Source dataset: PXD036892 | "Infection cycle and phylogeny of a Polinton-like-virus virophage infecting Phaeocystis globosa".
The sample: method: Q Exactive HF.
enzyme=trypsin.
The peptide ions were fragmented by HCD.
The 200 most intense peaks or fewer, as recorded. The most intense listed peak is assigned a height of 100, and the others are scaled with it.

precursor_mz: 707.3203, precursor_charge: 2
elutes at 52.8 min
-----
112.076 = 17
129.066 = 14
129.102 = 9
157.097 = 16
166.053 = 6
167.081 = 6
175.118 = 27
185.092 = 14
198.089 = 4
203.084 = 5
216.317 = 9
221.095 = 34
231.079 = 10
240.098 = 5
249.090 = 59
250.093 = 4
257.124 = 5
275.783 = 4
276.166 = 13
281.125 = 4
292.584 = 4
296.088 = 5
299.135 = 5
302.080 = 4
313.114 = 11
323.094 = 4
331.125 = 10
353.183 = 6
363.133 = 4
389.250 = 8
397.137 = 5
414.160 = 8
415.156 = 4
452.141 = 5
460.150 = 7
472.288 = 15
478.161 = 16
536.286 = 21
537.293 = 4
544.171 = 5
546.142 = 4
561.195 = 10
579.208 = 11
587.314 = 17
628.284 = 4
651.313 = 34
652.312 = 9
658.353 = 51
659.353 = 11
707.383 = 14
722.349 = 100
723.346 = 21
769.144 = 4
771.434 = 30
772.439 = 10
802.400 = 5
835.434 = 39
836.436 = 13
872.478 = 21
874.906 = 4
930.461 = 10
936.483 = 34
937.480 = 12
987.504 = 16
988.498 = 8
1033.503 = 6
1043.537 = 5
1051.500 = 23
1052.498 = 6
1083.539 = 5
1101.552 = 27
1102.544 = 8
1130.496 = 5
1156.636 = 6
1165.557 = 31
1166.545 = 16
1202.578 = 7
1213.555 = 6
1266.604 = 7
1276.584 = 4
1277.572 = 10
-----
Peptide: M[+15.9949]TNDTIADM[+15.9949]LTR
Posterior probability: 0.99
Error: -1.1 ppm
Explained intensity: 75%
Bonds covered: 11 of 11
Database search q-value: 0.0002
Precursor neutral mass: 1412.626 Da
Identified fragments:
175.118 → y1
185.092 → b2-CH4SO
221.095 → a2
231.079 → b2-H2O
249.090 → b2
250.093 → b2 M+1
276.166 → y2
299.135 → b3-CH4SO
313.114 → int(TND-H2O)
331.125 → int(TND)
363.133 → b3
389.250 → y3
414.160 → b4-CH4SO
460.150 → b4-H2O
472.288 → y4-CH4SO
478.161 → b4
536.286 → y4
537.293 → y4 M+1
561.195 → b5-H2O
579.208 → b5
587.314 → y5-CH4SO
651.313 → y5
652.312 → y5 M+1
658.353 → y6-CH4SO
659.353 → y6-CH4SO M+1
722.349 → y6
723.346 → y6 M+1
771.434 → y7-CH4SO
772.439 → y7-CH4SO M+1
835.434 → y7
836.436 → y7 M+1
872.478 → y8-CH4SO
936.483 → y8
937.480 → y8 M+1
987.504 → y9-CH4SO
1033.503 → y9-H2O
1051.500 → y9
1052.498 → y9 M+1
1101.552 → y10-CH4SO
1165.557 → y10
1266.604 → y11